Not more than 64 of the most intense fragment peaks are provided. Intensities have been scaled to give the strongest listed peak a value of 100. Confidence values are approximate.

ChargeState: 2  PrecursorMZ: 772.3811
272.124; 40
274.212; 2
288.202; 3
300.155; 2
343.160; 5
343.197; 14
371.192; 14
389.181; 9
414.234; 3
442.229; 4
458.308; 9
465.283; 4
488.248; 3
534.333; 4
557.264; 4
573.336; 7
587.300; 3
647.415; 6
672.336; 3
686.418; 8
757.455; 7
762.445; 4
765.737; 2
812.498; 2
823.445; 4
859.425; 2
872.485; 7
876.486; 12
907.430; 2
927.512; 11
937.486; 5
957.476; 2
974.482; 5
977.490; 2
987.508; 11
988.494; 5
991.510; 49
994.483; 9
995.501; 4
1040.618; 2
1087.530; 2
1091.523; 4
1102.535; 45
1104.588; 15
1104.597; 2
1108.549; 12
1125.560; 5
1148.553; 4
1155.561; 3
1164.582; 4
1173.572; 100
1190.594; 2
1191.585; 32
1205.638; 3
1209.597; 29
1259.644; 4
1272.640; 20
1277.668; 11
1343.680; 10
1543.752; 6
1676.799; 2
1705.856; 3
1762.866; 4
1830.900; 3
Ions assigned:
* 288.202 = y(2) +IR
* 458.308 = y(4) +GL
* 573.336 = y(5) +D
* 686.418 = y(6) +L
* 757.455 = y(7) +A
* 872.485 = y(8) +D
* 987.508 = y(9) +D
* 1102.535 = y(10) +D
* 1173.572 = y(11) +A
* 1272.640 = y(12) +V
* 1343.680 = y(13) +A
* 672.336 = y(13)²⁺
* 272.124 = b(3) +AEA
* 371.192 = b(4) +V
* 442.229 = b(5) +A
* 1155.561 = y(11)-H2O
* 343.197 = a(4)
* 414.234 = a(5)
* 1543.752 = precursor
* 300.155 = int. EAV
Best match: AEAVADDDALDGLIR - 99%
PTMs: none
Molecular formula: C64H106N18O26
Calculated monoisotopic mass: 1542.7526 Da
Matched intensity: 51%
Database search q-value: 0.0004
Observed mass: 1542.748 Da
Residues the ladder does not order: A1-E2, G12-L13, I14-R15

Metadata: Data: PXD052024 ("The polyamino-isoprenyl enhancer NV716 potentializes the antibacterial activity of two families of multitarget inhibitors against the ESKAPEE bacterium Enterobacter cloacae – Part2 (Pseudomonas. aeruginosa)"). The sample was sourced from Pseudomonas aeruginosa BWHPSA046. The digesting enzyme was trypsin. Measured on Q Exactive Plus. The software merged each recognised isotope cluster into one peak at charge 1.